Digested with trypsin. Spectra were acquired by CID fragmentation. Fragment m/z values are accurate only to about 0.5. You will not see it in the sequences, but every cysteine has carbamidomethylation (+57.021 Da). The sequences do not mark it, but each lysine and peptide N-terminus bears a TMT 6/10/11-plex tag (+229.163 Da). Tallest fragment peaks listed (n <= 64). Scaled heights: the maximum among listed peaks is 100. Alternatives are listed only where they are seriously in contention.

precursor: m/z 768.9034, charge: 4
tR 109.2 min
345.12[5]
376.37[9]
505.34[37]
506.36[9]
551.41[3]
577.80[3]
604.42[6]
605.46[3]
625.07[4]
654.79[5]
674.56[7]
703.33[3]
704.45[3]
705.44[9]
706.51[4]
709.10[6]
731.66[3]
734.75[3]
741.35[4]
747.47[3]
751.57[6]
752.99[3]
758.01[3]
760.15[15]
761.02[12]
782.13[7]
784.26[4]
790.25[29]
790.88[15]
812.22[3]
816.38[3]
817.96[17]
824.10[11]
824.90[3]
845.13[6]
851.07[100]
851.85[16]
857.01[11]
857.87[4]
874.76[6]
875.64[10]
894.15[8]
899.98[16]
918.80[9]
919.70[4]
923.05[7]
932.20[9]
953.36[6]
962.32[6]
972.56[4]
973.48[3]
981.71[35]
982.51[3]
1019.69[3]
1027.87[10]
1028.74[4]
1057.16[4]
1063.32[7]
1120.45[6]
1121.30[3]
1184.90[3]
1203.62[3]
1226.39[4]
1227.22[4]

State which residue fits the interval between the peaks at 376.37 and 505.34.
The gap is 128.97, which matches glutamate (E), residue mass 129.04.

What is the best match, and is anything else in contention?
QDKAEAFVNTWSSMGQETVEK (99%)

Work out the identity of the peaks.
y1 +K at 376.37, y2 +E at 505.34, y3 +V at 604.42, y4 +T at 705.44, y7 +GQE at 1019.69, b10^2 at 782.13, b12^2 +WS at 918.80, b14^2 +SM at 1027.87, y2+i at 506.36, y3+i at 605.46, y4+i at 706.51